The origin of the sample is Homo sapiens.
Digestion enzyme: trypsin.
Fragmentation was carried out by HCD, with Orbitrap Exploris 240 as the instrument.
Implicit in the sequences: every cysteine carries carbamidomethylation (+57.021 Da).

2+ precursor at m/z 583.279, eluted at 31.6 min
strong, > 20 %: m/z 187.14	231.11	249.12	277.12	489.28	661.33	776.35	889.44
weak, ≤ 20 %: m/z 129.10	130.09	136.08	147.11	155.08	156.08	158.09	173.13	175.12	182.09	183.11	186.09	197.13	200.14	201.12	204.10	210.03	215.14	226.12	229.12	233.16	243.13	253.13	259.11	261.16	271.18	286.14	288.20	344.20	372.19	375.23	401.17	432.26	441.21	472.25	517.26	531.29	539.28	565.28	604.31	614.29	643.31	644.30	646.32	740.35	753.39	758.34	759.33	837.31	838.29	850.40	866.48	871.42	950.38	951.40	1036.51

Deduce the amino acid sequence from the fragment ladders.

The precursor has m/z 583.279 and charge 2+, which gives a neutral mass of 1164.543 Da.

Stepping through the y ions from the C-terminus, beginning from water plus a proton (19.018):
y1 175.12: +156.10 = R
y2 288.20: +113.08 = L/I
y3 375.23: +87.03 = S
y4 432.26: +57.03 = G
y5 489.28: +57.02 = G
y6 604.31: +115.03 = D
y7 661.33: +57.02 = G
y8 776.35: +115.02 = D
y9 889.44: +113.09 = L/I
y10 1036.51: +147.07 = F
The whole peptide (MH+) lies 129.04 above the last y ion, matching E

Answer: the peptide is EFLDGDGGSLR, with calculated mass 1164.541 Da. These steps cannot tell L from I.

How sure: secure
Peak identities: y1-NH3 158.09; internal SL-CO 173.13; y1 175.12; internal SL-H2O 183.11; internal SL 201.12; internal LD 229.12; internal FL-CO 233.16; a2 249.12; b2-H2O 259.11; internal FL 261.16; y2-NH3 271.18; b2 277.12; internal LDG 286.14; y2 288.20; b3-H2O 372.19; y3 375.23; internal LDGD 401.17; y4 432.26; y5-NH3 472.25; y5 489.28; y6 604.31; y7-H2O 643.31; y7-NH3 644.30; y7 661.33; y8-H2O 758.34; y8-NH3 759.33; y8 776.35; y9-H2O 871.42; y9 889.44; y10 1036.51